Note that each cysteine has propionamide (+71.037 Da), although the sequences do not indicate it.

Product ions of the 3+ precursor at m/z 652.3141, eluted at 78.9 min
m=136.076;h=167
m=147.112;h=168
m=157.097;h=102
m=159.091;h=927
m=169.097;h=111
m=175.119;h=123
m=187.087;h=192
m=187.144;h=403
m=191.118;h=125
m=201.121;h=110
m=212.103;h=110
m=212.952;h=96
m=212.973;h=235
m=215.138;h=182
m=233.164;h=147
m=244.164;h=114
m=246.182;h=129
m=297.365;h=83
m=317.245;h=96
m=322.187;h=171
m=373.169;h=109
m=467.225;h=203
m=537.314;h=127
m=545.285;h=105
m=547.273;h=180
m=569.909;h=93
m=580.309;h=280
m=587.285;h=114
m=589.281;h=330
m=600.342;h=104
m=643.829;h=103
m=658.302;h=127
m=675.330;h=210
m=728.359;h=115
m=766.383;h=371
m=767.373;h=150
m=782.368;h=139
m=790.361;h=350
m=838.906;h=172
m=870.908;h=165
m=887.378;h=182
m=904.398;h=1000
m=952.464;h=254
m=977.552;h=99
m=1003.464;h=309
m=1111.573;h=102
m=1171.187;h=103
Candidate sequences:
1) SPNPALWWVNDQGDEVK [0.99]
Modifications: none
Error: -0.8 ppm
Matched intensity: 53%
Bonds covered: 10 of 16
Observed mass: 1953.920 Da
Residues whose order the peaks leave open: S1-A5, G13-E15
Ions assigned:
904.398  y8
159.091  imm W
766.383  b7
790.361  y7
1003.464  y9
580.309  b6
952.464  b8
675.330  y6
467.225  b5
887.378  y8-NH3
547.273  y5
147.112  y1
246.182  y2
658.302  y6-NH3
169.097  internal PA
212.103  internal PN
157.097  a2

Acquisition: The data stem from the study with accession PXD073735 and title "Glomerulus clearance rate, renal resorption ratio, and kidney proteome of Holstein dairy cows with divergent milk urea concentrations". The biological material was derived from Bos taurus. Sample conditions: strain: German Holstein; material: kidney cortex and medulla; medium: total mixed ration, 15% crude protein. Proteins were subjected to digestion with trypsin. Measurements were performed with Q Exactive HF as the instrument.